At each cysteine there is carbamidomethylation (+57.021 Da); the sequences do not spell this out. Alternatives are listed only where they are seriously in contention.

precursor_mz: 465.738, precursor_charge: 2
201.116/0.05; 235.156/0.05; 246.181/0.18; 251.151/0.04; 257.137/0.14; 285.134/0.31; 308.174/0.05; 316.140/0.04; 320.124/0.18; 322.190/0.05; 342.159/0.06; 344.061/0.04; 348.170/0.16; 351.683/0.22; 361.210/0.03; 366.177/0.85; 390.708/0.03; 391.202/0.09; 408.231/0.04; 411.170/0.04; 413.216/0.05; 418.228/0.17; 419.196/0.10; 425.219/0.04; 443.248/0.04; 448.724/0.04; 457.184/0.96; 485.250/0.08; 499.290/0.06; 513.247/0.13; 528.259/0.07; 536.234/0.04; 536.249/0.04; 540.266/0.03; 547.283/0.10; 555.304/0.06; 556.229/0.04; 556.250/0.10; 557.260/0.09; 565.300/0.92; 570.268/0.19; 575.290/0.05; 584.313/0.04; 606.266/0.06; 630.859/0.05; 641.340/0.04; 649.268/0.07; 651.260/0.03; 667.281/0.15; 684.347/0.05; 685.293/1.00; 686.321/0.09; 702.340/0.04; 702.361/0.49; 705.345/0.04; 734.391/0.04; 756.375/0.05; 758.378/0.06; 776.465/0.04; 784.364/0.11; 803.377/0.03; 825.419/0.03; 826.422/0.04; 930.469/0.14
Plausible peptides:
- DLHFGDVK - confident
Chemical formula: C42H63N11O13 | Calculated mass: 929.4607 Da | Bond coverage: 7 of 7 | Observed mass: 929.461 Da | Order not fixed by the main ion series: none
Fragment annotation: 246.181 y2 | 361.210 y3 | 418.228 y4 | 565.300 y5 | 702.361 y6 | 351.683 y6++ | 408.231 y7++ | 366.177 b3 | 513.247 b4 | 570.268 b5 | 685.293 b6 | 784.364 b7 | 547.283 y5-H2O | 684.347 y6-H2O | 348.170 b3-H2O | 667.281 b6-H2O | 485.250 a4 | 756.375 a7 | 930.469 precursor | 251.151 int. LH | 285.134 int. HF | 320.124 int. FGD | 342.159 int. HFG | 419.196 int. FGDV | 457.184 int. HFGD

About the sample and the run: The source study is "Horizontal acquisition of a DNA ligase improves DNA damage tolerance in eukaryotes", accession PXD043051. Taxon: Adineta vaga. Recorded for this sample: material: whole animal soluble protein extract. Digestion: trypsin. Instrument: timsTOF Pro.